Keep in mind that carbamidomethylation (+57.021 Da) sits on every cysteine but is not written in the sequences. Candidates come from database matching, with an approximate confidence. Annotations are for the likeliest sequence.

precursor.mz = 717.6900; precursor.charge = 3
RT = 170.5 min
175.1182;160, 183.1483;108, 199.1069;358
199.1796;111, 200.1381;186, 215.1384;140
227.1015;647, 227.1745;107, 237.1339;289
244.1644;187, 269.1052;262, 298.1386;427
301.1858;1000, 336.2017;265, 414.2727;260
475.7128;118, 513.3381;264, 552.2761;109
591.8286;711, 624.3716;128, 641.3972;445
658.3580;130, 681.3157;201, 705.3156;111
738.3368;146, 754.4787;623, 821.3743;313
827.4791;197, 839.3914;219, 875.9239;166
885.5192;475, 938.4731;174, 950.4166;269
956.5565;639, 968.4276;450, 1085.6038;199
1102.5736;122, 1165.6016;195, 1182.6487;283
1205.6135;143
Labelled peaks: 244.1644: y2 +PK | 301.1858: y3 +G | 414.2727: y4 +L | 513.3381: y5 +V | 641.3972: y6 +Q | 754.4787: y7 +L | 885.5192: y8 +M | 956.5565: y9 +A | 1085.6038: y10 +E | 1182.6487: y11 +P | 591.8286: y11^2 | 237.1339: b2 +VH | 336.2017: b3 +V | 552.2761: b5 +SE | 681.3157: b6 +E | 738.3368: b7 +G | 839.3914: b8 +T | 968.4276: b9 +E | 624.3716: y6-NH3 | 821.3743: b8-H2O | 950.4166: b9-H2O | 475.7128: b9-H2O^2 | 199.1069: internal EP-CO | 227.1015: internal EP | 298.1386: internal PEA
Hits: {"VHVSEEGTEPEAMLQVLGPK with an M+1 precursor": "strong"}
Elemental formula: C93H152N24O32S; Theoretical neutral mass: 2149.0725 Da; Matched intensity: 80%; Bond coverage: 16 of 19; Protein match: Gelsolin (GSN, P06396); Residues: 258-277; Organism: Homo sapiens; Observed mass: 2150.048 Da (M+1 peak)

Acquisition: Source organism: Homo sapiens. The sample: material: glioblastoma cell line cells. Peptides were fragmented with HCD.